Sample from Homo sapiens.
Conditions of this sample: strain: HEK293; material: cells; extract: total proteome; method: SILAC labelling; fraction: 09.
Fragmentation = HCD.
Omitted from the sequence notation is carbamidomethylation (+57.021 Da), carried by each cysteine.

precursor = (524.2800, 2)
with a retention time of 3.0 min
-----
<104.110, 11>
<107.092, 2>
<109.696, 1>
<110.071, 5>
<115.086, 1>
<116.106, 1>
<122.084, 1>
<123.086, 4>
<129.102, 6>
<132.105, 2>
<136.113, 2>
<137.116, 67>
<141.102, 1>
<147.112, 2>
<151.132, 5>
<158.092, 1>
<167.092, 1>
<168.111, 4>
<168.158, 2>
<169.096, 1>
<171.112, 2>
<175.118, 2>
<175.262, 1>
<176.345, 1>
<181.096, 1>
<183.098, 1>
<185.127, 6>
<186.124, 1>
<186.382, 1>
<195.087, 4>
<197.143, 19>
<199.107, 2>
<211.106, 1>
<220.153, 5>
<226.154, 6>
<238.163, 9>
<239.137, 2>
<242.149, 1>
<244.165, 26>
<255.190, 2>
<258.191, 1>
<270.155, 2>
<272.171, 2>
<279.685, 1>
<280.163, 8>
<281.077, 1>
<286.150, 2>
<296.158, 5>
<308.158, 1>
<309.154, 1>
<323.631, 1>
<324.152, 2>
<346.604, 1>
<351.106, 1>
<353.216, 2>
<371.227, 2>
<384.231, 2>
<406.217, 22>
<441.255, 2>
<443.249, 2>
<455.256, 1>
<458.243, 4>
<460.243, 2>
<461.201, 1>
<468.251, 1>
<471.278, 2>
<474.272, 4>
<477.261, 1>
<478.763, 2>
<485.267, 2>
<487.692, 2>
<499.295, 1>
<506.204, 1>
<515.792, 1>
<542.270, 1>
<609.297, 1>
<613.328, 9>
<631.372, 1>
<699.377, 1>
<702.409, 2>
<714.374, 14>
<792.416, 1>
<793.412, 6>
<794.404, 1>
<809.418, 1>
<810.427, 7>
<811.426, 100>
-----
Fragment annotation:
158.092  y1-NH3+
175.118  y1+
272.171  y2+
296.158  internal PPT
406.217  y7++
468.251  y4-NH3+
794.404  y7-NH3+
811.426  y7+
Best hit: (+42.01)-PPPTQNVPR
Assignment confidence: 55%
Observed mass: 1046.545 Da